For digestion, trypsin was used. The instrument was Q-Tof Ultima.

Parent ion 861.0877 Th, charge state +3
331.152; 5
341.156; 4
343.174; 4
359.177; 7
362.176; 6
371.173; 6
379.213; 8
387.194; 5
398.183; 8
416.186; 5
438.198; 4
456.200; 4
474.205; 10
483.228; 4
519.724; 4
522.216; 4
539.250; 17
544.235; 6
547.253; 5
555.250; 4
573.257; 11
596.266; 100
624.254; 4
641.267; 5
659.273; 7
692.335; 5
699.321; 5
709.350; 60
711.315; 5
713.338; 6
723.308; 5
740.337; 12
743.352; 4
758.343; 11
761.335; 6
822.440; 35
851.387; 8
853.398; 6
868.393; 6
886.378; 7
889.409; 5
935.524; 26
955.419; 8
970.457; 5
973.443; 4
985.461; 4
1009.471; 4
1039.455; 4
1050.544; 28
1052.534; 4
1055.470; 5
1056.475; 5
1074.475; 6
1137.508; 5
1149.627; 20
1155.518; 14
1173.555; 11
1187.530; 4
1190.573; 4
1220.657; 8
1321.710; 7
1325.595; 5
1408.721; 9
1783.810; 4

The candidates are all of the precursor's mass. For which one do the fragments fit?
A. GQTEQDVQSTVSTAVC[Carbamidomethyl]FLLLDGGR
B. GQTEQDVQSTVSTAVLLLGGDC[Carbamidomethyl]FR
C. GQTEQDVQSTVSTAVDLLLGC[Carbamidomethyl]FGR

GQTEQDVQSTVSTAVDLLLGC[Carbamidomethyl]FGR, listed as C.

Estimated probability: 99%
Explained peaks: 362.18: y3-NH3, 379.21: y3, 387.19: internal TAVD, 416.19: b4, 522.22: y4-NH3, 539.25: y4, 544.24: b5, 596.27: y5, 641.27: b6-H2O, 659.27: b6, 692.34: y6-NH3, 709.35: y6, 740.34: b7-H2O, 758.34: b7, 822.44: y7, 868.39: b8-H2O, 886.38: b8, 935.52: y8, 955.42: b9-H2O, 973.44: b9, 1050.54: y9, 1056.48: b10-H2O, 1074.48: b10, 1149.63: y10, 1155.52: b11-H2O, 1173.56: b11, 1220.66: y11, 1321.71: y12, 1408.72: y13